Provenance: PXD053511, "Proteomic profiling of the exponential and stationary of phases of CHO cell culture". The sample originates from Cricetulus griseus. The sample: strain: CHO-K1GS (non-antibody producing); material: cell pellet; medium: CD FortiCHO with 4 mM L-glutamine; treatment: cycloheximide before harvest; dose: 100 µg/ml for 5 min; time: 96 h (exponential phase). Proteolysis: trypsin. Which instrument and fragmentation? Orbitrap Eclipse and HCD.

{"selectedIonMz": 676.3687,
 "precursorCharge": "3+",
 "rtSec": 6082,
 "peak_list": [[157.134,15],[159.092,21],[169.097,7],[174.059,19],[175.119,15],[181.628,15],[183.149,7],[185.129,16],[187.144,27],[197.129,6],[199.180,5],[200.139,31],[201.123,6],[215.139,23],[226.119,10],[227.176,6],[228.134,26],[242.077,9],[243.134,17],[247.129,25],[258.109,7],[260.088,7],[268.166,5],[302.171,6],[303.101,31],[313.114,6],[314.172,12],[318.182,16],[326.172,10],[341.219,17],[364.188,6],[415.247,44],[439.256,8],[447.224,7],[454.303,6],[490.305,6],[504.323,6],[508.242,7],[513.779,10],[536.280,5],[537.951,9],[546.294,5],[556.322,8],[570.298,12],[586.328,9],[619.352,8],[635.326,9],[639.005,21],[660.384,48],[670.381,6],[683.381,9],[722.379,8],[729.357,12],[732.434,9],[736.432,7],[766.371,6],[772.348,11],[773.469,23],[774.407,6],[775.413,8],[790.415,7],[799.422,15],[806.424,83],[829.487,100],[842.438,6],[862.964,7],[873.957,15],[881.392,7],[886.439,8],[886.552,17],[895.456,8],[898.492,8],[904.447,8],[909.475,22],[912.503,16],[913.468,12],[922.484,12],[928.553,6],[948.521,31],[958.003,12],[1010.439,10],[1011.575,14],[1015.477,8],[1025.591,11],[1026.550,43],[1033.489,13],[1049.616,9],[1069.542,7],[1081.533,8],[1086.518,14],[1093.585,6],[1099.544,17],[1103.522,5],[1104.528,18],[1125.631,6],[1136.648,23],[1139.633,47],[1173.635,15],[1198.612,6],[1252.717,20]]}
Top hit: EQIKLDEGWVPLDIMIK (almost certain)
Mods: none | Monoisotopic mass: 2026.0809 Da | Precursor mass error: +1.7 ppm | Explained intensity: 18% | Bonds covered: 8 of 16 | Protein match: Lupus La protein homolog (Ssb, G3GU92) | Protein's organism: Cricetulus griseus | Residues the ladder does not order: E1-Q2, I3-E7, I14-K17
Peak annotations: 504.323 [y4] | 619.352 [y5] | 732.434 [y6] | 829.487 [y7] | 415.247 [y7(2+)] | 928.553 [y8] | 586.328 [y10(2+)] | 258.109 [b2] | 913.468 [b8] | 1099.544 [b9] | 1198.612 [b10] | 895.456 [b8-H2O] | 1081.533 [b9-H2O] | 159.092 [immonium W]